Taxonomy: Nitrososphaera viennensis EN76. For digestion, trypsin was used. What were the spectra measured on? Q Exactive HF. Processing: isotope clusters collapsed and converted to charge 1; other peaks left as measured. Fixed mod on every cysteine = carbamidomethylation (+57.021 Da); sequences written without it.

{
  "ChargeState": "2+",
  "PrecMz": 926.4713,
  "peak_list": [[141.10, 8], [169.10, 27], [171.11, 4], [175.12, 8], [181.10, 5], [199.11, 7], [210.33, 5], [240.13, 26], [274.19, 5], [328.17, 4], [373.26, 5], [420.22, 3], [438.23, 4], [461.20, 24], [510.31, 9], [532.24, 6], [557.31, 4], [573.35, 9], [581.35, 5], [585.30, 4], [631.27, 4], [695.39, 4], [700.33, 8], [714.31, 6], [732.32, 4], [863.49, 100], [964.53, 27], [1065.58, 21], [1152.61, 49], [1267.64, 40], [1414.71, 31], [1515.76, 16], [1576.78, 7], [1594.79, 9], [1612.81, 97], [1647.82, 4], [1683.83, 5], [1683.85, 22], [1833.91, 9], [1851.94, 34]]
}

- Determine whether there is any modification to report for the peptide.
  The answer is no.

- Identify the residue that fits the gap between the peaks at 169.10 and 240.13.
  The spacing comes out at 71.03. That corresponds to alanine (A), residue mass 71.04.

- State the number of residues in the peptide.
  It contains 18 residues.

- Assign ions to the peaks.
  863.49 [y8]; 1612.81 [y15]; 1152.61 [y11]; 1267.64 [y12]; 1851.94 [precursor]; 1414.71 [y13]; 964.53 [y9]; 169.10 [b2]; 240.13 [b3]; 461.20 [internal PTFD]; 1683.85 [y16]; 1065.58 [y10]; 1515.76 [y14]; 1594.79 [y15-H2O]; 510.31 [y4]; 141.10 [a2]; 175.12 [y1]; 700.33 [b7]; 199.11 [internal PT]; 274.19 [y2]; 581.35 [y5]; 373.26 [y3]; 181.10 [internal PT-H2O]; 438.23 [b5]; 557.31 [a6]; 585.30 [b6]; 695.39 [y6]; 171.11 [internal PT-CO]; 420.22 [b5-H2O]

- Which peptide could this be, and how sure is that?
  PAAPTFDSTTPANAHVVR
ID confidence: near certain, 99%

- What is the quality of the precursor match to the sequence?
  theoretical_mz=926.4710; error=+0.3 ppm.

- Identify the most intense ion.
  For m/z 863.49, the assignment is y8: the last 8 residues (PANAHVVR), charge 1+.